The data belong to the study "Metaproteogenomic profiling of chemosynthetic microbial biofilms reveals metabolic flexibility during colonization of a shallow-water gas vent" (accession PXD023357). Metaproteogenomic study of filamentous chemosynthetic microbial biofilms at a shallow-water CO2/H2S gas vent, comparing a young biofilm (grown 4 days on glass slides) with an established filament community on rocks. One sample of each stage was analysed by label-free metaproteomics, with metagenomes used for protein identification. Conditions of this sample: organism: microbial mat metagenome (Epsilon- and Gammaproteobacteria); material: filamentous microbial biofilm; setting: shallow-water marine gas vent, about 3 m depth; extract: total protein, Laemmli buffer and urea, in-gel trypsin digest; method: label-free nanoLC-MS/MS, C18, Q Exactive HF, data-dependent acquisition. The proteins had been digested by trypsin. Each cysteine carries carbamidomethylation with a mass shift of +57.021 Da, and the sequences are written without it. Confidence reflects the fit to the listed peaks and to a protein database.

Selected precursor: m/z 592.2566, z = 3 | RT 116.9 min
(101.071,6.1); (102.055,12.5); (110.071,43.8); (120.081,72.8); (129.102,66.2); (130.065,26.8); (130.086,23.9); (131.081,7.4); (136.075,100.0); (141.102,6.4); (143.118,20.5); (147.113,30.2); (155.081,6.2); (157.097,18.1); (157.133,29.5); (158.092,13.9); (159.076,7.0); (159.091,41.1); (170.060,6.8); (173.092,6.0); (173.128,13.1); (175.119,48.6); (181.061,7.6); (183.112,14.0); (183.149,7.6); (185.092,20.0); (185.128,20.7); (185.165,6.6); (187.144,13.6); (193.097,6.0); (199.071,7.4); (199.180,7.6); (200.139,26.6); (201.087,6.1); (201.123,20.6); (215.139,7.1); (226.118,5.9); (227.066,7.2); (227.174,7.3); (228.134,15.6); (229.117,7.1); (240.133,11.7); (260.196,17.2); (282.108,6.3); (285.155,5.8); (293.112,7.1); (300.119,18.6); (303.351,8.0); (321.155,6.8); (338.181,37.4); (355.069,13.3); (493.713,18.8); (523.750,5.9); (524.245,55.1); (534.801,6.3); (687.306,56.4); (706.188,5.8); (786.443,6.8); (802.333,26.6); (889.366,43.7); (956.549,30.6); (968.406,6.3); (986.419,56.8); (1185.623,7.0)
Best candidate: EDWGSLTPSDYGEYR (firm, 99%)
Error: -0.1 ppm; Matched intensity: 52%; Bonds covered: 7 of 14; Observed mass: 1773.748 Da
Matched peaks:
(101.071,6.1) = ?; (102.055,12.5) = a1; (110.071,43.8) = ?; (120.081,72.8) = ?; (129.102,66.2) = ?; (130.065,26.8) = ?; (130.086,23.9) = ?; (131.081,7.4) = ?; (136.075,100.0) = immonium Y; (141.102,6.4) = ?; (143.118,20.5) = ?; (147.113,30.2) = ?; (155.081,6.2) = ?; (157.097,18.1) = int PS-CO; (157.133,29.5) = ?; (158.092,13.9) = y1-NH3; (159.076,7.0) = ?; (159.091,41.1) = immonium W; (170.060,6.8) = ?; (173.092,6.0) = ?; (173.128,13.1) = int SL-CO; (175.119,48.6) = y1; (181.061,7.6) = ?; (183.112,14.0) = int SL-H2O; (183.149,7.6) = ?; (185.092,20.0) = int PS; (185.128,20.7) = ?; (185.165,6.6) = ?; (187.144,13.6) = int LT-CO; (193.097,6.0) = ?; (199.071,7.4) = ?; (199.180,7.6) = ?; (200.139,26.6) = ?; (201.087,6.1) = ?; (201.123,20.6) = int SL; (215.139,7.1) = int LT; (226.118,5.9) = ?; (227.066,7.2) = b2-H2O; (227.174,7.3) = ?; (228.134,15.6) = ?; (229.117,7.1) = ?; (240.133,11.7) = ?; (260.196,17.2) = ?; (282.108,6.3) = int PSD-H2O; (285.155,5.8) = ?; (293.112,7.1) = int EY; (300.119,18.6) = int PSD; (303.351,8.0) = ?; (321.155,6.8) = y2-NH3; (338.181,37.4) = y2; (355.069,13.3) = ?; (493.713,18.8) = y8++; (523.750,5.9) = ?; (524.245,55.1) = y4; (534.801,6.3) = ?; (687.306,56.4) = y5; (706.188,5.8) = ?; (786.443,6.8) = ?; (802.333,26.6) = y6; (889.366,43.7) = y7; (956.549,30.6) = ?; (968.406,6.3) = y8-H2O; (986.419,56.8) = y8; (1185.623,7.0) = ?